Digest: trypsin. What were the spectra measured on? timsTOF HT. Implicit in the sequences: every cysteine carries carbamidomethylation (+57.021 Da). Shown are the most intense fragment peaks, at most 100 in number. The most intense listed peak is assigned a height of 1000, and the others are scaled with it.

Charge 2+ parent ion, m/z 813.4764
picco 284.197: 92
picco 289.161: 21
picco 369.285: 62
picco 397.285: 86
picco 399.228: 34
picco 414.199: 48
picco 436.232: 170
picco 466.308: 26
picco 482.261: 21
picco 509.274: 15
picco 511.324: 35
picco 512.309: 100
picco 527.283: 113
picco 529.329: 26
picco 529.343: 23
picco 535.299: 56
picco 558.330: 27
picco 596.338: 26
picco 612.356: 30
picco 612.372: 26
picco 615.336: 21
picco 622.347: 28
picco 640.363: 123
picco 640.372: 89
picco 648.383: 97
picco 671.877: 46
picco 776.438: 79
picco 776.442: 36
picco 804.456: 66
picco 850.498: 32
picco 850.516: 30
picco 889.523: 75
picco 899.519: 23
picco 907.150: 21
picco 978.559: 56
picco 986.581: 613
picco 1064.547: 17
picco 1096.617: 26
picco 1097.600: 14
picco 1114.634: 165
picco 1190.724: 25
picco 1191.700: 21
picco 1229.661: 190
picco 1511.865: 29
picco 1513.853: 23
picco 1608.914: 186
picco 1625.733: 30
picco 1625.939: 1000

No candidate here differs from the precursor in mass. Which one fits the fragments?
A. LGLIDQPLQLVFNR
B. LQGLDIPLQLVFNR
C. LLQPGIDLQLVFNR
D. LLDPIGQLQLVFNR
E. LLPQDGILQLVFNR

A
b and y ion matches: 18 for A, 12 for B, 9 for C, 9 for D and 9 for E.

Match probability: 0.99
Explained peaks:
ion	m/z
y_2	289.161
y_3	436.232
y_4	535.299
y_5	648.383
y_6	776.442
y_7	889.523
y_8	986.581
y_9	1114.634
y_10	1229.661
y_10 2+	615.336
y_11 2+	671.877
b_3	284.197
b_4	397.285
b_5	512.309
b_6	640.363
b_8	850.498
b_9	978.559
b_11	1190.724
y_9-NH3	1097.600
b_6-H2O	622.347
a_4	369.285
a_6	612.372
parent-H2O 2+	804.456
parent	1625.939